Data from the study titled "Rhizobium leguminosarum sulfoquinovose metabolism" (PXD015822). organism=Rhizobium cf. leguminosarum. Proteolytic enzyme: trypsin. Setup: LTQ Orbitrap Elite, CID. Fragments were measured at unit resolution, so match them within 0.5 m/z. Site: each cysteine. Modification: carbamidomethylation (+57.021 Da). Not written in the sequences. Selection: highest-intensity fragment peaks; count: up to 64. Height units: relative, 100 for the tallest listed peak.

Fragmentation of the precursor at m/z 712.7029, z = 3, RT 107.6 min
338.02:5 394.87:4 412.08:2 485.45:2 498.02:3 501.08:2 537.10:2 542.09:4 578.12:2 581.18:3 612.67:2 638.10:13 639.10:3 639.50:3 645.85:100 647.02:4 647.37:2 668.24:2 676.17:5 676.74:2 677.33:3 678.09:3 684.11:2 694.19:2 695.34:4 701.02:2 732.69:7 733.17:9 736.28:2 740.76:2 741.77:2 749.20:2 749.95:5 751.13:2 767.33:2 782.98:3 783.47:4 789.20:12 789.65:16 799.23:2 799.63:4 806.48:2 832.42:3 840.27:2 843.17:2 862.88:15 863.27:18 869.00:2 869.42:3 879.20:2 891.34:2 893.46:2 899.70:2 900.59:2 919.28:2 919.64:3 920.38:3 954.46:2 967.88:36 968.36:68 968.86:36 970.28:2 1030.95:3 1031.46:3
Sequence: SNPLFLLDEIDKLGQDYR
Certainty: 0.99
Modifications: none
Molecular formula: C96H150N24O31
Theoretical neutral mass: 2135.0899 Da
Mass error: -1.4 ppm
Explained intensity: 54%
Neutral mass: 2135.087 Da
Order not shown by the fragments: S1-N2, P3-L4, D8-L13, Q15-D16, Y17-R18
Peaks accounted for:
m/z 338.02: y2
m/z 542.09: b5-NH3
m/z 581.18: y4
m/z 638.10: y5
m/z 639.10: y5 M+1
m/z 645.85: y16 3+
m/z 676.17: y11 2+
m/z 733.17: y6-H2O or y12 2+
m/z 749.95: b13 2+
m/z 767.33: b7-H2O
m/z 789.65: y13 2+
m/z 863.27: y14 2+
m/z 968.36: y16 2+